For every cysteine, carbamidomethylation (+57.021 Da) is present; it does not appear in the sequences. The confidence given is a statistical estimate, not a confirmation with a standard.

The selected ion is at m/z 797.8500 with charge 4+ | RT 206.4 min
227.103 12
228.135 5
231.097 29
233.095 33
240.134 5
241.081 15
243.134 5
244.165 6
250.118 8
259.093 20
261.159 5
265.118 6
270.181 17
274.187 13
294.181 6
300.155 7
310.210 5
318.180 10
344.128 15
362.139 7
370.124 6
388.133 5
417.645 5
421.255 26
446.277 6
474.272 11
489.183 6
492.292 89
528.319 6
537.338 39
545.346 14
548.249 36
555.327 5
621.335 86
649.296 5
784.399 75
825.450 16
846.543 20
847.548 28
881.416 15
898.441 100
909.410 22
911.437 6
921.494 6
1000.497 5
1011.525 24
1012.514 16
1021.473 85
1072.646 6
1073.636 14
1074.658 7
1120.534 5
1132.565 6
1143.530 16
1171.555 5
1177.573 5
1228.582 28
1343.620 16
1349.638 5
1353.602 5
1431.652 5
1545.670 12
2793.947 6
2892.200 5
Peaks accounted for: 274.187 = y2 | 421.255 = y3 | 492.292 = y4 | 621.335 = y5 | 784.399 = y6 | 898.441 = y7 | 1011.525 = y8 | 1171.555 = y9 | 1228.582 = y10 | 881.416 = y7-NH3 | 228.135 = internal IN | 231.097 = internal TE | 241.081 = internal EE-H2O | 259.093 = internal EE | 318.180 = internal AFV | 370.124 = internal EEE-H2O | 388.133 = internal EEE | 489.183 = internal TEEE
ID: [Carbamyl]-MTEEEVEM[Oxidation]LVAGHEDSNGCINYEAFVR
Est. probability: 0.70
Alternatives: [Carbamyl]-M[Oxidation]TEEEVEMLVAGHEDSNGCINYEAFVR (prob. 0.20)
The peaks do not settle the modification site.
Taxon: Homo sapiens | Precursor neutral mass: 3187.371 Da

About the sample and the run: Sample source (organism): Homo sapiens. Conditions of this sample: material: eutopic endometrial stromal cells; clinical group: control (no endometriosis); method: SILAC spike-in standard, Q Exactive LC-MS/MS. The digest was prepared with trypsin. Fragmentation was done with HCD.